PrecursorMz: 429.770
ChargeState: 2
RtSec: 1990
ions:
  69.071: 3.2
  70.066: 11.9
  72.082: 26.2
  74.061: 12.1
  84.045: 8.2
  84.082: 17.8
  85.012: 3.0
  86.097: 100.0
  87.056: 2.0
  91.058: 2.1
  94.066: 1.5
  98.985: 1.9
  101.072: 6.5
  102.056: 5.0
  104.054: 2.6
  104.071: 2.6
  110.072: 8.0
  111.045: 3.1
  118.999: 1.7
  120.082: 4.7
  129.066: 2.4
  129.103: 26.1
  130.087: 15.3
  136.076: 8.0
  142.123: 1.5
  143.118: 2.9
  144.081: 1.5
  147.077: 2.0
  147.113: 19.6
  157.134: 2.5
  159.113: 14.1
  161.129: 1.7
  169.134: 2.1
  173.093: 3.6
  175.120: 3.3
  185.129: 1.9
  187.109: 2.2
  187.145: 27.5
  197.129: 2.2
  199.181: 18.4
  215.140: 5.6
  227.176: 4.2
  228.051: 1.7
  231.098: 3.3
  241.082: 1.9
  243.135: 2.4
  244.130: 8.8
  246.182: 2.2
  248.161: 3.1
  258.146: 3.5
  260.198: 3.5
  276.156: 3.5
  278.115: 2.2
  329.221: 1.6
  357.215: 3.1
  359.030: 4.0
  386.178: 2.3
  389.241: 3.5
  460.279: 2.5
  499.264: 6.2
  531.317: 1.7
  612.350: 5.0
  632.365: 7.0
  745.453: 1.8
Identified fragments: y1 = 147.113 | y2 = 276.156 | y3 = 389.241 | y4 = 460.279 | y5 = 531.317 | y6 = 632.365 | y7 = 745.453 | b2 = 227.176 | y1-18 = 129.103 | y1-17 = 130.087 | y2-18 = 258.146 | a2 = 199.181 | internal TAA = 244.130 | internal LTAA = 357.215 | imm(T) = 74.061 | imm(E-18) = 84.045 | imm(K-17) = 84.082 | imm(L/I) = 86.097 | imm(E) = 102.056
Peptide matches:
  ILTAALEK | 99%
Modifications: none | Chemical formula: C39H71N9O12 | Calculated monoisotopic mass: 857.5222 Da | Backbone bonds with an ion: 7 of 7 | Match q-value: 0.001 | Taxon: Kuenenia stuttgartiensis | Precursor neutral mass: 857.525 Da

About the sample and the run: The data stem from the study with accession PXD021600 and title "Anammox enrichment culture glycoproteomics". Species in the dataset: Candidatus Kuenenia stuttgartensis and Candidatus Brocadia sapporoensis. Conditions of this sample: material: enrichment culture biomass. Protein digestion was performed with trypsin. Spectra were recorded on Q Exactive using HCD fragmentation.